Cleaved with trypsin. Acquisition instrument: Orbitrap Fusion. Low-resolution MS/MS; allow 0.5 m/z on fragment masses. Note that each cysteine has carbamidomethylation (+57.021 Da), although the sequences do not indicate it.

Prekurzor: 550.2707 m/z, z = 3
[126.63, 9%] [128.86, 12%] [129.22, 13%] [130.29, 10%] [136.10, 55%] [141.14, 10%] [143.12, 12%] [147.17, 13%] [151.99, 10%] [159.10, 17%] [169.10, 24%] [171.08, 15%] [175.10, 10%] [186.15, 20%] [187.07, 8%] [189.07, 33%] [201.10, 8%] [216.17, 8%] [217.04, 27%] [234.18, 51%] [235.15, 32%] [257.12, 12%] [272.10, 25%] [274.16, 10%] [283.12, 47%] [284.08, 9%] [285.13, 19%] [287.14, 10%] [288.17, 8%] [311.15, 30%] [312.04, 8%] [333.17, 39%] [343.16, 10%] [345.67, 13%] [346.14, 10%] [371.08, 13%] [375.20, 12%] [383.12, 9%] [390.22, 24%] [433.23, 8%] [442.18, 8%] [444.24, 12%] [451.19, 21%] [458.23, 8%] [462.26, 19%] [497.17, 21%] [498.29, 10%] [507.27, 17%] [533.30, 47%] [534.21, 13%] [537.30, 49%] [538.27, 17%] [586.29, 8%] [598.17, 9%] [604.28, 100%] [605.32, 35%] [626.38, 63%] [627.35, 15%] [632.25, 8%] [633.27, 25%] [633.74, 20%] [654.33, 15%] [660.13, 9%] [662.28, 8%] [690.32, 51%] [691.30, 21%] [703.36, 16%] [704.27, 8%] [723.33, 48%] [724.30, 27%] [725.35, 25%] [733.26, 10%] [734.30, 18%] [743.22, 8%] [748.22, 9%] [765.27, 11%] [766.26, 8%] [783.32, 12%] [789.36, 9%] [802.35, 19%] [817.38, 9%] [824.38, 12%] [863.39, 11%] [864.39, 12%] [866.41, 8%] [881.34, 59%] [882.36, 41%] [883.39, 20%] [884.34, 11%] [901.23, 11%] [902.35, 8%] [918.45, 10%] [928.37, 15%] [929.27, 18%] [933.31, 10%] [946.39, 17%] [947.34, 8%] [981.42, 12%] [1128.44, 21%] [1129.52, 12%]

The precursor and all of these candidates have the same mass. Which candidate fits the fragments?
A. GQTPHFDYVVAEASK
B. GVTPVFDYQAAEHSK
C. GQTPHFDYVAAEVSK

Answer: C (GQTPHFDYVAAEVSK). Match counts for b and y ions: 12 for A, 6 for B and 15 for C.

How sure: high
Annotation: [(136.10, "Imm-Y"), (147.17, "y(1)"), (186.15, "b(2)"), (216.17, "y(2)-H2O"), (234.18, "y(2)"), (287.14, "b(3)"), (333.17, "y(3)"), (444.24, "y(4)-H2O"), (462.26, "y(4)"), (533.30, "y(5)"), (534.21, "y(5) iso1"), (586.29, "y(6)-H2O"), (604.28, "y(6)"), (605.32, "y(6) iso1"), (633.27, "y(11)^2+"), (703.36, "y(7)"), (704.27, "y(7) iso1"), (783.32, "b(7)"), (866.41, "y(8)"), (946.39, "b(8)"), (947.34, "b(8) iso1"), (981.42, "y(9)"), (1128.44, "y(10)"), (1129.52, "y(10) iso1")]